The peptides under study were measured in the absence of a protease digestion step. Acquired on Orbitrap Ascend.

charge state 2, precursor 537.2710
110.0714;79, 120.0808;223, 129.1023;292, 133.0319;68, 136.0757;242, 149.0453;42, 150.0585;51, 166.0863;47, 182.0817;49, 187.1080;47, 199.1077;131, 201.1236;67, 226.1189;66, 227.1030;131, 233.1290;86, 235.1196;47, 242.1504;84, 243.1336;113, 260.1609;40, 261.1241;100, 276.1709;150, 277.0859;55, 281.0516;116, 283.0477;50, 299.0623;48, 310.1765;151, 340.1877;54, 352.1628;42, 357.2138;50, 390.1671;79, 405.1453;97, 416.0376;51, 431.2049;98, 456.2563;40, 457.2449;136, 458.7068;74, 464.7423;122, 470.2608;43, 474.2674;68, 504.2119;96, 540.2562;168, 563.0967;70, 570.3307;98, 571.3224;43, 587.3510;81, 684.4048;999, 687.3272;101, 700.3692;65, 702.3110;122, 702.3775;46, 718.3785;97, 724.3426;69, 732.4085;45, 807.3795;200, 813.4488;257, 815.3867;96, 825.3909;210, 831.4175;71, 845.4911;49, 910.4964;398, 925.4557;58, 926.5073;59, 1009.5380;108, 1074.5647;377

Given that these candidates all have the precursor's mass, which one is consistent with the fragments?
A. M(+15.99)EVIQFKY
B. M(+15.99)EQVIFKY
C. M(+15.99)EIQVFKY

Option B: M(+15.99)EQVIFKY. Matching b and y ions: 5 for A, 8 for B and 6 for C.

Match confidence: 99%
Labelled peaks: 182.0817 [y(1) +Y], 310.1765 [y(2) +K], 457.2449 [y(3) +F], 570.3307 [y(4) +I], 926.5073 [y(7) +EQV], 277.0859 [b(2) +M(+15.99)E], 405.1453 [b(3) +Q], 504.2119 [b(4) +V], 700.3692 [b(6)-CH4SO], 120.0808 [immonium F], 136.0757 [immonium Y]
Probable second peptide in the scan: YPEPLGERL, 2+, precursor 537.29. Ions: 261.1241 [b(2)], 390.1671 [b(3)], 474.2674 [y(4)], 587.3510 [y(5)], 684.4048 [y(6)], 813.4488 [y(7)], 910.4964 [y(8)]